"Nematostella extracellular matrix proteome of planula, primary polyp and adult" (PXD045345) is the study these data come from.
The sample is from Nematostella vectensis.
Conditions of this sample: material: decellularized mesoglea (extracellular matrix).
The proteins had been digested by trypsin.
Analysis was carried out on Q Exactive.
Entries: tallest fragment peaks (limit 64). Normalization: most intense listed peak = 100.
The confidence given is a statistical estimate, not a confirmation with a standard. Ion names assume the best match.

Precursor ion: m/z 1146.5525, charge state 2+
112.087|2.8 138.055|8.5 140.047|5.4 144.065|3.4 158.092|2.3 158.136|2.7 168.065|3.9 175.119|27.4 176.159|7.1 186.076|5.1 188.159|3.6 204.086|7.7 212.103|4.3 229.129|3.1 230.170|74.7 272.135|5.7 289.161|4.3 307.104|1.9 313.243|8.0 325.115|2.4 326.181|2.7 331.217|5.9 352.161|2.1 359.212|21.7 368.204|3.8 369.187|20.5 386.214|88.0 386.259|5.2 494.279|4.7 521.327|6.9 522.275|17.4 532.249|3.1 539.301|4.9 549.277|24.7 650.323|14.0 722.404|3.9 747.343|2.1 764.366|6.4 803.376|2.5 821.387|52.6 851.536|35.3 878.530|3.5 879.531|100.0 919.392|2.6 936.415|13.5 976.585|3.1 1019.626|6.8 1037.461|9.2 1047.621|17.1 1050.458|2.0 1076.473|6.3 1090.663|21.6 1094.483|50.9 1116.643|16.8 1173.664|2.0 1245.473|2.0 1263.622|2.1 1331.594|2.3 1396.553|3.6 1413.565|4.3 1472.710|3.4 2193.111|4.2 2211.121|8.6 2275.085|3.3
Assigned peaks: 175.119 -> y1 | 289.161 -> y2 | 386.214 -> y3 | 549.277 -> y4 | 650.323 -> y5 | 764.366 -> y6 | 821.387 -> y7 | 936.415 -> y8 | 1037.461 -> y9 | 1094.483 -> y10 | 1245.473 -> y11 | 1413.565 -> y13 | 359.212 -> b1 | 522.275 -> b2 | 879.531 -> b3 | 976.585 -> b4 | 1047.621 -> b5 | 158.092 -> y1-NH3 | 272.135 -> y2-NH3 | 368.204 -> y3-H2O | 369.187 -> y3-NH3 | 532.249 -> y4-NH3 | 747.343 -> y6-NH3 | 803.376 -> y7-H2O | 919.392 -> y8-NH3 | 1076.473 -> y10-H2O | 331.217 -> a1 | 494.279 -> a2 | 851.536 -> a3 | 1019.626 -> a5 | 212.103 -> internal-PN | 521.327 -> internal-YK(tmt) | 112.087 -> immonium R-NH3 | 230.170 -> tag ion
Best candidate: (tmt)-EYK(tmt)PAC(triox)GTDGNTYPNR
Reliability: 90%
Other candidates: none found
Elemental formula: C91[13C]8H152N24[15N]2O34S | Error: +0.5 ppm | From protein: Kazal-like domain-containing protein (NEMVEDRAFT_v1g113651, A7SCV8) | Residues: 122-137 | Species: Nematostella vectensis | Precursor neutral mass: 2291.090 Da | Residues whose order the peaks leave open: none